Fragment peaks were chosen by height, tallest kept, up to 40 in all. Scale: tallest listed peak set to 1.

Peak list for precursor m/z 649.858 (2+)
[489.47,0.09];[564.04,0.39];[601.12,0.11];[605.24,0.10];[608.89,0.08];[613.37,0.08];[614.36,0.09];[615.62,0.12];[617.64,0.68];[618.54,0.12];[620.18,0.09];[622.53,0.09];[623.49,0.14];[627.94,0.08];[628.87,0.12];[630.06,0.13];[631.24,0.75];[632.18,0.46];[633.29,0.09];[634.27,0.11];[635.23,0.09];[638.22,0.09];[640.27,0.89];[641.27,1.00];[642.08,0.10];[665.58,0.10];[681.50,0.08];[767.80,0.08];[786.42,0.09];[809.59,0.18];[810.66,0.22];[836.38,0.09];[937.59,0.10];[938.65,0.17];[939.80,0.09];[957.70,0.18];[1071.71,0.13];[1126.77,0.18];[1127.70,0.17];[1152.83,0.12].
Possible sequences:
1. ARPGVSLEVGADK [90%]
Mods: none | Elemental formula: C55H95N17O19 | Share of listed intensity explained: 23% | Cleavages seen: 4 of 12 | Order not shown by the fragments: A1-R2, P3-L7, V9-D12
Ion assignments:
641.27 → parent-H2O²⁺
810.66 → b8
957.70 → y10-NH3
1071.71 → y11
1152.83 → b12
489.47 → y5
681.50 → b7

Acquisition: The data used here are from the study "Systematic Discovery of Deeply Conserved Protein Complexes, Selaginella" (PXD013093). This sample is of Selaginella moellendorffii origin. Sample details: run type: fraction series; material: green tissue; extract: native protein extract, size exclusion chromatography; fraction: SEC fraction 26. Proteolysis was carried out with trypsin. The measurements were made on Orbitrap Fusion Lumos. Low-resolution MS/MS; allow 0.5 m/z on fragment masses.